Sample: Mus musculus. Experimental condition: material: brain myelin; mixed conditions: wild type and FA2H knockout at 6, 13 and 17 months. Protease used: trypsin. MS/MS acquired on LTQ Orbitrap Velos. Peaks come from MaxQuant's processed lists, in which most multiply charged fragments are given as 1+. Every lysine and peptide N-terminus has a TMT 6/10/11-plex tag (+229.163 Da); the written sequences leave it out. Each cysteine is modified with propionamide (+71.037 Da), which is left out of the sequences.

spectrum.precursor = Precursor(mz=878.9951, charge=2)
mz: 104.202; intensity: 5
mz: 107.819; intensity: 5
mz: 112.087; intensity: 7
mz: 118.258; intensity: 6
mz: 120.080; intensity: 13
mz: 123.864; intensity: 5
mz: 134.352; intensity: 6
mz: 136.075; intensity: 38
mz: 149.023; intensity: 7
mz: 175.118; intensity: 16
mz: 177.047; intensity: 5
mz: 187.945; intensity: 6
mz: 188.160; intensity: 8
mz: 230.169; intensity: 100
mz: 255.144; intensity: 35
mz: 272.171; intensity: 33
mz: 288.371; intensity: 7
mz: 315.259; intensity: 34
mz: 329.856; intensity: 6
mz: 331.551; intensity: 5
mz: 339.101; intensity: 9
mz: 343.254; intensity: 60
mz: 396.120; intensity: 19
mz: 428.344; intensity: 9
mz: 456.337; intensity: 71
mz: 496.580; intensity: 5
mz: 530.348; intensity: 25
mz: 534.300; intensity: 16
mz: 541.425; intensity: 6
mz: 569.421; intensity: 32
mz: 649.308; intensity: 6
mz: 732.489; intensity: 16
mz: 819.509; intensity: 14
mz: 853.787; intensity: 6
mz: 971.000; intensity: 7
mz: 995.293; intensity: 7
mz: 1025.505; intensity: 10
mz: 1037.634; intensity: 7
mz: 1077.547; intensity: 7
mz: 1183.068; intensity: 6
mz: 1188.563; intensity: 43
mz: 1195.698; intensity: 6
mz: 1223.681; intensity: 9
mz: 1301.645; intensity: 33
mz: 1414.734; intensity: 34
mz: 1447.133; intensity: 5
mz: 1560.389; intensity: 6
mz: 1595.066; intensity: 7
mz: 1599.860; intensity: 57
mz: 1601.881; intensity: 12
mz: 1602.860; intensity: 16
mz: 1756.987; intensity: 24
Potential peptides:
- LLIYSFAGEYVPR (confident, 99%)
PTMs: only the fixed ones | Monoisotopic mass: 1755.9762 Da | Precursor mass error: -0.3 ppm | Explained intensity: 70% | Backbone bonds with an ion: 9 of 12 | Organism: Mus musculus | Order taken from the database: F6-A7, G8-E9, Y10-V11
Marked peaks:
mz: 104.202; intensity: 5; assignment: none
mz: 107.819; intensity: 5; assignment: none
mz: 112.087; intensity: 7; assignment: imm R-NH3
mz: 118.258; intensity: 6; assignment: none
mz: 120.080; intensity: 13; assignment: imm F
mz: 123.864; intensity: 5; assignment: none
mz: 134.352; intensity: 6; assignment: none
mz: 136.075; intensity: 38; assignment: imm Y
mz: 149.023; intensity: 7; assignment: none
mz: 175.118; intensity: 16; assignment: y1+
mz: 177.047; intensity: 5; assignment: none
mz: 187.945; intensity: 6; assignment: none
mz: 188.160; intensity: 8; assignment: none
mz: 230.169; intensity: 100; assignment: whole tag
mz: 255.144; intensity: 35; assignment: y2-NH3+
mz: 272.171; intensity: 33; assignment: y2+
mz: 288.371; intensity: 7; assignment: none
mz: 315.259; intensity: 34; assignment: a1+
mz: 329.856; intensity: 6; assignment: none
mz: 331.551; intensity: 5; assignment: none
mz: 339.101; intensity: 9; assignment: none
mz: 343.254; intensity: 60; assignment: b1+
mz: 396.120; intensity: 19; assignment: none
mz: 428.344; intensity: 9; assignment: a2+
mz: 456.337; intensity: 71; assignment: b2+
mz: 496.580; intensity: 5; assignment: none
mz: 530.348; intensity: 25; assignment: none
mz: 534.300; intensity: 16; assignment: y4+
mz: 541.425; intensity: 6; assignment: a3+
mz: 569.421; intensity: 32; assignment: b3+
mz: 649.308; intensity: 6; assignment: none
mz: 732.489; intensity: 16; assignment: b4+
mz: 819.509; intensity: 14; assignment: b5+
mz: 853.787; intensity: 6; assignment: none
mz: 971.000; intensity: 7; assignment: none
mz: 995.293; intensity: 7; assignment: none
mz: 1025.505; intensity: 10; assignment: y9+
mz: 1037.634; intensity: 7; assignment: b7+
mz: 1077.547; intensity: 7; assignment: none
mz: 1183.068; intensity: 6; assignment: none
mz: 1188.563; intensity: 43; assignment: y10+
mz: 1195.698; intensity: 6; assignment: none
mz: 1223.681; intensity: 9; assignment: b9+
mz: 1301.645; intensity: 33; assignment: y11+
mz: 1414.734; intensity: 34; assignment: y12+
mz: 1447.133; intensity: 5; assignment: none
mz: 1560.389; intensity: 6; assignment: none
mz: 1595.066; intensity: 7; assignment: none
mz: 1599.860; intensity: 57; assignment: none
mz: 1601.881; intensity: 12; assignment: none
mz: 1602.860; intensity: 16; assignment: none
mz: 1756.987; intensity: 24; assignment: precursor+